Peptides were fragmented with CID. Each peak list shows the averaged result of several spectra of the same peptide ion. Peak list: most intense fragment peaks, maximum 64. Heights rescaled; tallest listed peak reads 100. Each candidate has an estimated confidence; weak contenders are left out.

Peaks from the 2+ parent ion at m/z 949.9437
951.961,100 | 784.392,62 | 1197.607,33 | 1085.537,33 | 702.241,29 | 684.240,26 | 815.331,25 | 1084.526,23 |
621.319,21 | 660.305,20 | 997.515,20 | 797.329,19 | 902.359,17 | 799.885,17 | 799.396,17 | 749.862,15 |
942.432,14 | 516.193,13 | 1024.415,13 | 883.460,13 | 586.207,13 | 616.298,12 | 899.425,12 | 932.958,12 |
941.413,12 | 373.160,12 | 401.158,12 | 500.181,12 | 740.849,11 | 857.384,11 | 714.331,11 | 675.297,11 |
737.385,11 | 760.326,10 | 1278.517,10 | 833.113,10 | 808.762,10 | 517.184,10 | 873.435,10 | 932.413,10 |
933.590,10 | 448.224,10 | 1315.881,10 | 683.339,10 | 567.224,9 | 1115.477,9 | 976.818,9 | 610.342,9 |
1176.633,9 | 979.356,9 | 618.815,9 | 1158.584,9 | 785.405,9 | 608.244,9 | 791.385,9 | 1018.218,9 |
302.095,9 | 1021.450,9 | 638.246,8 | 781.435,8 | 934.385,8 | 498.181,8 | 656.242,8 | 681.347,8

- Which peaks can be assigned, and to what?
  302.095 = b3, 401.158 = b4, 498.181 = b5-H2O, 516.193 = b5, 621.319 = y5, 683.339 = y12-H2O 2+, 684.240 = b7-H2O, 702.241 = b7, 740.849 = y13-H2O 2+, 749.862 = y13 2+, 784.392 = y6, 785.405 = y6 13C, 797.329 = b8-H2O, 799.396 = y14 2+, 799.885 = y14 2+ 13C, 815.331 = b8, 883.460 = y7, 902.359 = b9, 941.413 = p-NH3 2+, 997.515 = y8, 1084.526 = y9, 1115.477 = b11, 1197.607 = y10, 1278.517 = b12

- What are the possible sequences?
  {"EGDVDN[Deamidated]ALSNVYTTLMR": "high"}